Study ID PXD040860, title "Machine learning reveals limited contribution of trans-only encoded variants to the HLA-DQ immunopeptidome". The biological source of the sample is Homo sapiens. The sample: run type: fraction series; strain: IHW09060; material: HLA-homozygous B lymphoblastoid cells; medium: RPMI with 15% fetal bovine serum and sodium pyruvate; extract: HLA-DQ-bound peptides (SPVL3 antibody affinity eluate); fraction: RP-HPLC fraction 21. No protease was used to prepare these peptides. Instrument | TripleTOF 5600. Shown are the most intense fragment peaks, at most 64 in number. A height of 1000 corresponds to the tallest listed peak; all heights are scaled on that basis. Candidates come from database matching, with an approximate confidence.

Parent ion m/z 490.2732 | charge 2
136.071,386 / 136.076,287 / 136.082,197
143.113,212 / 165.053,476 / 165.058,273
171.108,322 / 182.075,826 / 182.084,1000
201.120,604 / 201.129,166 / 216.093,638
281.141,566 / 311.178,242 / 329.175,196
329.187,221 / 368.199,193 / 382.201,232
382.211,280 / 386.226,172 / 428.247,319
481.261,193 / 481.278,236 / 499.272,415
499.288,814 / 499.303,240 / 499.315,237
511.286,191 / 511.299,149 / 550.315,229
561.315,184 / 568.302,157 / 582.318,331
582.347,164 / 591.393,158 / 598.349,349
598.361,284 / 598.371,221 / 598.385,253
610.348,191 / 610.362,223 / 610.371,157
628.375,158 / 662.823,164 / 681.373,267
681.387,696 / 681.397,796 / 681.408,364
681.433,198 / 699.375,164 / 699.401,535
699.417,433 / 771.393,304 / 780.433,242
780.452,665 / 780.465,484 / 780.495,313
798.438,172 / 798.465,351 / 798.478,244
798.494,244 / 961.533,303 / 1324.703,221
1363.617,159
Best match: AVSQIVTVY
Estimated confidence: confident, 99%
Mods: none
Molecular formula: C45H74N10O14
Monoisotopic mass: 978.5386 Da
Precursor mass error: -6.9 ppm
Bonds covered: 5 of 8
Protein's organism: Homo sapiens
Neutral mass: 978.532 Da
Order not fixed by the main ion series: A1-V2, S3-I5
Peak labels: 182.08 y1 +Y | 281.14 y2 +V | 382.20 y3 +T | 481.26 y4 +V | 171.11 b2 +AV | 499.29 b5 +SQI | 598.36 b6 +V | 699.40 b7 +T | 798.48 b8 +V | 368.20 b4-H2O | 681.40 b7-H2O | 780.47 b8-H2O | 143.11 a2 | 481.28 precursor-H2O^2+ | 329.19 int. SQI | 428.25 int. VSQI | 136.08 Y immonium